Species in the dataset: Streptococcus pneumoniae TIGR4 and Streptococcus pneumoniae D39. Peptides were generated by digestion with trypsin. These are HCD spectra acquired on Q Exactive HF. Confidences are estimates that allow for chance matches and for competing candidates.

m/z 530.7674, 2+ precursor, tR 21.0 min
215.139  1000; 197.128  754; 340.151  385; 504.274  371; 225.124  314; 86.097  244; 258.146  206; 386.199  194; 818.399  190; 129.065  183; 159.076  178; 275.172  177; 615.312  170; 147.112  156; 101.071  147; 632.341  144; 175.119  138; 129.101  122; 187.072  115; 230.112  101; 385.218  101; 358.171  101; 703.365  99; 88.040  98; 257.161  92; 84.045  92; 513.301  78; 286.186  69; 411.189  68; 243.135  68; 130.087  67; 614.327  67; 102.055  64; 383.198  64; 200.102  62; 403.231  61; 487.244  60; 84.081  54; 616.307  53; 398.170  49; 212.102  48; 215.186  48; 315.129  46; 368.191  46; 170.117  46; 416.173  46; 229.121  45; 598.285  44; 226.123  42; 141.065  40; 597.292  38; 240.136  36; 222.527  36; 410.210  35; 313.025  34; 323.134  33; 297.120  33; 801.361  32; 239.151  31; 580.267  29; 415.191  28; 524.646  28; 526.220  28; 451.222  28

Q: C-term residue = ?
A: That is lysine (K).

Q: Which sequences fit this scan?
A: {"EIDAQTQQK": 0.99}

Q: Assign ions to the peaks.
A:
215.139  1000 a2; 197.128  754 ?; 340.151  385 b3-H2O; 504.274  371 y4; 225.124  314 b2-H2O; 86.097  244 immonium L/I; 258.146  206 y2-NH3; 386.199  194 y3-NH3; 818.399  190 y7; 129.065  183 ?; 159.076  178 int DA-CO; 275.172  177 y2; 615.312  170 y5-NH3; 147.112  156 y1; 101.071  147 immonium Q; 632.341  144 y5; 175.119  138 ?; 129.101  122 y1-H2O; 187.072  115 int DA; 230.112  101 int QT; 385.218  101 y3-H2O; 358.171  101 int QTQ; 703.365  99 y6; 88.040  98 immonium D; 257.161  92 y2-H2O; 84.045  92 immonium E-H2O; 513.301  78 ?; 286.186  69 ?; 411.189  68 b4-H2O; 243.135  68 b2; 130.087  67 y1-NH3; 614.327  67 y5-H2O; 102.055  64 a1; 383.198  64 ?; 200.102  62 int AQ; 403.231  61 y3; 487.244  60 y4-NH3; 84.081  54 immonium K-NH3; 616.307  53 ?; 398.170  49 ?; 212.102  48 int QT-H2O; 215.186  48 ?; 315.129  46 int DAQ; 368.191  46 ?; 170.117  46 ?; 416.173  46 ?; 229.121  45 ?; 598.285  44 ?; 226.123  42 ?; 141.065  40 ?; 597.292  38 ?; 240.136  36 ?; 222.527  36 ?; 410.210  35 ?; 313.025  34 ?; 323.134  33 ?; 297.120  33 ?; 801.361  32 y7-NH3; 239.151  31 ?; 580.267  29 ?; 415.191  28 ?; 524.646  28 ?; 526.220  28 ?; 451.222  28 ?

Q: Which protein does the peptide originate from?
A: 2,3,4,5-tetrahydropyridine-2,6-dicarboxylate N-acetyltransferase (dapH, Q04I77, Streptococcus pneumoniae), residues 214 to 222.